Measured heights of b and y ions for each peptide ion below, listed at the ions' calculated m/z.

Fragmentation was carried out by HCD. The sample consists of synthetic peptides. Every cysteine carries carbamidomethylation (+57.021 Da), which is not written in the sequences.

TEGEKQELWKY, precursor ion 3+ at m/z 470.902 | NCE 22
-----
590.803: 100 [y9²⁺]
231.098: 20 [b2]
655.325: 18 [y10²⁺]
182.081: 16 [y1]
496.255: 8 [y3]
310.176: 4 [y2]
609.340: 4 [y4]
497.771: 3 [y7²⁺]
401.682: 2 [b7²⁺]
738.382: 2 [y5]
802.358: 2 [b7]
458.225: 1 [b8²⁺]
1101.521: 1 [b9]
-----

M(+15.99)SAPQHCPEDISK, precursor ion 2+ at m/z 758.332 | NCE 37
-----
235.075: 100 [b2]
234.145: 95 [y2]
688.351: 76 [y6]
306.112: 47 [b3]
147.113: 40 [y1]
985.441: 39 [y8]
848.382: 38 [y7]
1210.552: 36 [y10]
605.780: 31 [y10²⁺]
347.229: 26 [y3]
462.256: 17 [y4]
1169.435: 17 [b10]
641.298: 11 [y11²⁺]
828.313: 11 [b7]
493.224: 9 [y8²⁺]
668.282: 9 [b6]
585.221: 7 [b10²⁺]
591.298: 6 [y5]
531.223: 4 [b5]
684.814: 4 [y12²⁺]
1113.499: 3 [y9]
1369.551: 3 [b12]
557.253: 2 [y9²⁺]
1281.589: 2 [y11]
1368.621: 2 [y12]
414.660: 1 [b7²⁺]
-----

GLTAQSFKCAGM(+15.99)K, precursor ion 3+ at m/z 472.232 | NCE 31
-----
622.792: 100 [y11²⁺]
572.268: 40 [y10²⁺]
171.113: 36 [b2]
944.433: 25 [y8]
536.749: 22 [y9²⁺]
472.720: 20 [y8²⁺]
582.237: 19 [y5]
147.113: 18 [y1]
710.332: 13 [y6]
857.401: 11 [y7]
351.170: 10 [y3]
422.207: 7 [y4]
272.160: 6 [b3]
1072.491: 5 [y9]
294.148: 3 [y2]
429.204: 2 [y7²⁺]
291.622: 1 [y5²⁺]
355.670: 1 [y6²⁺]
-----

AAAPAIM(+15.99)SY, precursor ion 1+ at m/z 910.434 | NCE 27
-----
697.323: 100 [y6]
495.293: 31 [b6]
382.208: 28 [b5]
416.149: 25 [y3]
768.360: 18 [y7]
642.328: 17 [b7]
529.233: 15 [y4]
311.171: 8 [b4]
729.360: 5 [b8]
214.119: 3 [b3]
269.113: 1 [y2]
600.270: 1 [y5]
-----

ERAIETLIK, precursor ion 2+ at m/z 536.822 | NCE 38
-----
813.446: 100 [b7]
700.362: 87 [b6]
147.113: 60 [y1]
599.315: 36 [b5]
260.197: 23 [y2]
926.531: 16 [b8]
470.272: 7 [b4]
286.151: 4 [b2]
350.685: 4 [b6²⁺]
357.188: 4 [b3]
472.300: 4 [y8²⁺]
300.161: 2 [b5²⁺]
474.329: 2 [y4]
787.492: 2 [y7]
373.281: 1 [y3]
603.371: 1 [y5]
716.455: 1 [y6]
-----

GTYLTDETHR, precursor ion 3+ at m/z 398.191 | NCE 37
-----
175.119: 100 [y1]
758.343: 100 [y6]
542.268: 92 [y4]
657.295: 79 [y5]
413.226: 65 [y3]
312.178: 38 [y2]
159.076: 25 [b2]
379.675: 13 [y6²⁺]
871.427: 13 [y7]
156.593: 9 [y2²⁺]
207.116: 9 [y3²⁺]
329.151: 8 [y5²⁺]
271.638: 3 [y4²⁺]
436.217: 2 [y7²⁺]
-----

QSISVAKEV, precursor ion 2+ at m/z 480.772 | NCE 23
-----
632.361: 100 [y6]
446.261: 95 [y4]
745.445: 40 [y7]
545.329: 29 [y5]
375.224: 28 [y3]
216.098: 26 [b2]
422.232: 20 [b8²⁺]
118.086: 17 [y1]
329.182: 16 [b3]
832.477: 12 [y8]
843.457: 12 [b8]
247.129: 11 [y2]
373.226: 10 [y7²⁺]
515.282: 9 [b5]
-----

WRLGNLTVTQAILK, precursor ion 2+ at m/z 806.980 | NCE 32
-----
620.844: 100 [b11²⁺]
260.197: 97 [y2]
1240.680: 89 [b11]
1353.764: 69 [b12]
147.113: 58 [y1]
940.536: 49 [b8]
585.325: 44 [b10²⁺]
373.281: 29 [y3]
1466.848: 26 [b13]
841.468: 24 [b7]
444.318: 22 [y4]
521.296: 22 [b9²⁺]
1169.643: 22 [b10]
1041.584: 21 [b9]
673.424: 17 [y6]
740.420: 16 [b6]
677.385: 14 [b12²⁺]
1270.773: 10 [y12]
343.188: 9 [b2]
470.772: 8 [b8²⁺]
873.540: 8 [y8]
572.377: 7 [y5]
772.493: 7 [y7]
1157.689: 6 [y11]
421.238: 3 [b7²⁺]
627.336: 3 [b5]
456.272: 2 [b3]
-----

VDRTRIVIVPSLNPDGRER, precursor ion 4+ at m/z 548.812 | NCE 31
-----
259.146: 100 [y4²⁺]
570.791: 38 [y10²⁺]
838.478: 38 [b15²⁺]
365.186: 15 [y6²⁺]
618.875: 15 [b11²⁺]
732.438: 15 [b13²⁺]
175.119: 8 [y1]
526.832: 8 [b9²⁺]
-----

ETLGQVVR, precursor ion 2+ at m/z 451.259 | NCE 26
-----
558.336: 100 [y5]
671.420: 43 [y6]
373.256: 40 [y3]
175.119: 25 [y1]
274.187: 22 [y2]
501.314: 22 [y4]
336.214: 18 [y6²⁺]
231.098: 11 [b2]
772.468: 4 [y7]
386.737: 3 [y7²⁺]
251.161: 2 [y4²⁺]
279.672: 2 [y5²⁺]
-----

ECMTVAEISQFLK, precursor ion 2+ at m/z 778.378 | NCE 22
-----
935.520: 100 [y8]
864.483: 30 [y7]
1135.636: 30 [y10]
1034.588: 27 [y9]
622.356: 22 [y5]
290.081: 21 [b2]
1266.676: 20 [y11]
147.113: 16 [y1]
621.237: 15 [b5]
735.440: 15 [y6]
421.121: 11 [b3]
407.265: 8 [y3]
535.324: 8 [y4]
522.169: 7 [b4]
821.317: 5 [b7]
633.842: 4 [y11²⁺]
-----